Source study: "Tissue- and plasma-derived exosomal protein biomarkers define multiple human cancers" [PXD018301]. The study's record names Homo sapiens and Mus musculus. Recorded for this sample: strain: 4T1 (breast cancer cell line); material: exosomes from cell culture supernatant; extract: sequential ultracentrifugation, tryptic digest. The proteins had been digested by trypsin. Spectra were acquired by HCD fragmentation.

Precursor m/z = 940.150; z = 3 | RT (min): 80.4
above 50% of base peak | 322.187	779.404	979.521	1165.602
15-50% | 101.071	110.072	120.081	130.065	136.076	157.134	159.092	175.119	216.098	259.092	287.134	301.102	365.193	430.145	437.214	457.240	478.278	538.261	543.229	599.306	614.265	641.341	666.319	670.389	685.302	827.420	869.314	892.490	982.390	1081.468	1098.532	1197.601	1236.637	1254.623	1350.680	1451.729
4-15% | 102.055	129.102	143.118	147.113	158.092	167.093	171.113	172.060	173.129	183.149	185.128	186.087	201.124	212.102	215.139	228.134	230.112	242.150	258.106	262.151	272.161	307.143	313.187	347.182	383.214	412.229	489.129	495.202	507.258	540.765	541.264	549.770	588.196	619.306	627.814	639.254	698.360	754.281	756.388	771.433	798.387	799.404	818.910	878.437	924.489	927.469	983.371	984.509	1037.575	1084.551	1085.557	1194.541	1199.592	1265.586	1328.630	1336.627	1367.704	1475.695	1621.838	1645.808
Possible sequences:
1. GLH(cam)LYGTQGNVGLTNAWSIIQTDFR | 0.45
2. (cam)-GLHLYGTQGNVGLTNAWSIIQTDFR | 0.25
Interpreted peaks for the first candidate: 101.071 Q immonium; 110.072 H immonium; 120.081 F immonium; 136.076 Y immonium; 143.118 a2; 158.092 y1-NH3; 159.092 W immonium; 171.113 b2; 173.129 SI-CO internal; 175.119 y1; 186.087 QG internal; 201.124 SI internal; 212.102 TQ-H2O internal; 215.139 LT internal; 216.098 TN internal; 230.112 TQ internal; 242.150 IQ internal; 272.161 GLT internal; 287.134 GTQ internal; 322.187 y2; 347.182 b3-H2O; 365.193 b3; 437.214 y3; 478.278 b4; 538.261 y4; 540.765 b10-H2O++; 541.264 b10-H2O++ iso1; 549.770 b10++; 599.306 b11++; 619.306 b12-NH3++; 627.814 b12++; 641.341 b5; 666.319 y5; 698.360 b6; 779.404 y6; 799.404 b7; 818.910 b16-NH3++; 827.420 b16++; 892.490 y7; 927.469 b8; 979.521 y8; 1098.532 b10; 1165.602 y9; 1197.601 b11; 1236.637 y10; 1254.623 b12; 1350.680 y11; 1367.704 b13; 1451.729 y12; 1621.838 y14